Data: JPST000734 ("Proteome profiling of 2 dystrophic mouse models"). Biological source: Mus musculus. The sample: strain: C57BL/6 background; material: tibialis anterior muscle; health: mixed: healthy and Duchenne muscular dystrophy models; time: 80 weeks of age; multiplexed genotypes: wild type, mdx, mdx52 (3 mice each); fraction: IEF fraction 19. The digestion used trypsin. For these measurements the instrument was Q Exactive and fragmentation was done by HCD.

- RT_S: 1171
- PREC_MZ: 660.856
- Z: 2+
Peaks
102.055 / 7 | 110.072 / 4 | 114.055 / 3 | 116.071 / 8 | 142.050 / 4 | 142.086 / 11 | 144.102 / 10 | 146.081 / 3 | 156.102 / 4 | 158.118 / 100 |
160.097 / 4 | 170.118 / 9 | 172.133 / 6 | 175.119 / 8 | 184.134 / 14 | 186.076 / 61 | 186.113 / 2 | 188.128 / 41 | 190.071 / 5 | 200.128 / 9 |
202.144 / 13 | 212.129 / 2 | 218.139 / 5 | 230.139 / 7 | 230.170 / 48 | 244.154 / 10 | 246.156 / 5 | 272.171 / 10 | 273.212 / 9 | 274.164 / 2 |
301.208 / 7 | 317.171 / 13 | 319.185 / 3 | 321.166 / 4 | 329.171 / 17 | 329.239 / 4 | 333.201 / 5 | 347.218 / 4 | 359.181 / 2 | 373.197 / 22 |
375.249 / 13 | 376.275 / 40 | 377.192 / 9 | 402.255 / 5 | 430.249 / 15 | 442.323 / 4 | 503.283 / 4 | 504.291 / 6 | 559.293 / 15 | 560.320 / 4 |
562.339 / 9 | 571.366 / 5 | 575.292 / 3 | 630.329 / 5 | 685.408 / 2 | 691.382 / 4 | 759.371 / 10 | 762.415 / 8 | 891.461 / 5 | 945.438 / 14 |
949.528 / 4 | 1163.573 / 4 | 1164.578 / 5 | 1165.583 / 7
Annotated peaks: -
Sequence: not identified